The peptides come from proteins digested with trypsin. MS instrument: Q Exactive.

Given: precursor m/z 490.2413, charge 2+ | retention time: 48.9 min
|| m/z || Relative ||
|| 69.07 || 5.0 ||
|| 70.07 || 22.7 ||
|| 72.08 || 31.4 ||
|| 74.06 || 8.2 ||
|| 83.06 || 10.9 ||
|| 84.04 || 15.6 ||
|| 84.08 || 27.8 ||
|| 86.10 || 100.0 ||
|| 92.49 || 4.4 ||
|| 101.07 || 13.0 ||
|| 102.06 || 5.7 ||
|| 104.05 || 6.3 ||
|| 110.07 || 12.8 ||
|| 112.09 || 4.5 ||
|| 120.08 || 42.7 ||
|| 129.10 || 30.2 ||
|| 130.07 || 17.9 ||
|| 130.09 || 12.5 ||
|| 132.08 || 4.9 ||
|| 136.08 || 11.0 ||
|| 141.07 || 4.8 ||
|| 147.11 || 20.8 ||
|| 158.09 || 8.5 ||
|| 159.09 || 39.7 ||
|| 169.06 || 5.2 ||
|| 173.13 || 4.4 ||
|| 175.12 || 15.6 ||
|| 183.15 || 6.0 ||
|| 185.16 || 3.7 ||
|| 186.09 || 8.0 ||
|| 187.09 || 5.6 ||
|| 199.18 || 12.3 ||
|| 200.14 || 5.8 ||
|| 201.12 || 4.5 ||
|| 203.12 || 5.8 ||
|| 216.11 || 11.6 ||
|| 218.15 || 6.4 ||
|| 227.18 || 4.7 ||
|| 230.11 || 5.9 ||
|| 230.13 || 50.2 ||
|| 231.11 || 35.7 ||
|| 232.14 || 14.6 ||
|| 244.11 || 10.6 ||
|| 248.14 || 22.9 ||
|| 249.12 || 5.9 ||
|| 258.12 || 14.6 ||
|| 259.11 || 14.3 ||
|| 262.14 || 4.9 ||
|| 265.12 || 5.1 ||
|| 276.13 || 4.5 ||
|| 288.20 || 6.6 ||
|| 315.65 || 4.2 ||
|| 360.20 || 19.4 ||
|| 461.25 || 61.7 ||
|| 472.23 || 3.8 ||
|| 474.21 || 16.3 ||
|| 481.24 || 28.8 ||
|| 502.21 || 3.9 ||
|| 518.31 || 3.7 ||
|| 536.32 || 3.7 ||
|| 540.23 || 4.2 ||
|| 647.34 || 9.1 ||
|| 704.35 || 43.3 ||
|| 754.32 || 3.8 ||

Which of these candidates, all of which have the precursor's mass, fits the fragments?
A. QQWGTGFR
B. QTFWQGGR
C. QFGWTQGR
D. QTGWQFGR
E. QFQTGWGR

C fits best. How many b and y ions does each candidate match? 1 for A, 3 for B, 6 for C, 3 for D and 4 for E.

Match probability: 99%
Annotation: 74.06 Imm-T; 84.04 Imm-Q-NH3; 101.07 a1; 112.09 Imm-R-NH3; 120.08 Imm-F; 158.09 y1-NH3; 159.09 Imm-W; 175.12 y1; 232.14 y2; 248.14 a2; 258.12 b2-H2O; 259.11 b2-NH3; 276.13 b2; 315.65 y5-NH3²⁺; 360.20 y3; 461.25 y4; 481.24 prec-H2O²⁺; 502.21 b4-NH3; 704.35 y6